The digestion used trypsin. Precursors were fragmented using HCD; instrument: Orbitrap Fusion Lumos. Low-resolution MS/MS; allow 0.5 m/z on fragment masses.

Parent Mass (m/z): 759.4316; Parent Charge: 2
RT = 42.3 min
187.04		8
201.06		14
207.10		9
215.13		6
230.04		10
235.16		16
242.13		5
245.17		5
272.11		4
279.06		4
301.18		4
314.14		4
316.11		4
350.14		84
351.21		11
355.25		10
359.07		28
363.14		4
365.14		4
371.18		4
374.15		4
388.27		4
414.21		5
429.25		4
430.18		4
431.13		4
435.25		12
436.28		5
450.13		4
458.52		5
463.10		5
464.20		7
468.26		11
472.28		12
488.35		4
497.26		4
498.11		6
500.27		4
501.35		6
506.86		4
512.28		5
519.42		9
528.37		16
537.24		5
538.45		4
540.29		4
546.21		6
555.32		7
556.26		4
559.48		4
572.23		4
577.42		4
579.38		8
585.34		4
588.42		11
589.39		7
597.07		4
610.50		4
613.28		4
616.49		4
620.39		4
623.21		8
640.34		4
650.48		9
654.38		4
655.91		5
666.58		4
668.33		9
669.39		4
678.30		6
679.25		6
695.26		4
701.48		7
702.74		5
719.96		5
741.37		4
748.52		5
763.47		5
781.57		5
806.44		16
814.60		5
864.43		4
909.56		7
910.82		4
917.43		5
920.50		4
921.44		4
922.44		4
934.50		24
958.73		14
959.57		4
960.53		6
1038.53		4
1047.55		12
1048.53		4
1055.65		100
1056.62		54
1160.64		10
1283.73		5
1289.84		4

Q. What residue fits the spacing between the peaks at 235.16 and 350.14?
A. Gap 114.98: aspartate (D), residue mass 115.03.

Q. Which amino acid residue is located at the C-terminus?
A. Lysine, K.

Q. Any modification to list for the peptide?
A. No, nothing to report.

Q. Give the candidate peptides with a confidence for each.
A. YADIPGSLISILQK
ID confidence: high

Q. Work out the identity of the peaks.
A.
ion	m/z
y3	388.27
y4	501.35
y5	588.42
y6	701.48
y7	814.60
y9	958.73
y10	1055.65
y10++	528.37
y12	1283.73
b2	235.16
b3	350.14
y10-H2O++	519.42
a2	207.10
a4	435.25
b3 isotope	351.21
y9 isotope	959.57
y10 isotope	1056.62

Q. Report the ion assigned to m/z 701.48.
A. The m/z 701.48 peak is y6, meaning the last 6 residues (ISILQK), charge 1+.

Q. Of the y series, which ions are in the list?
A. y3, y4, y5, y6, y7, y9, y10 and y12.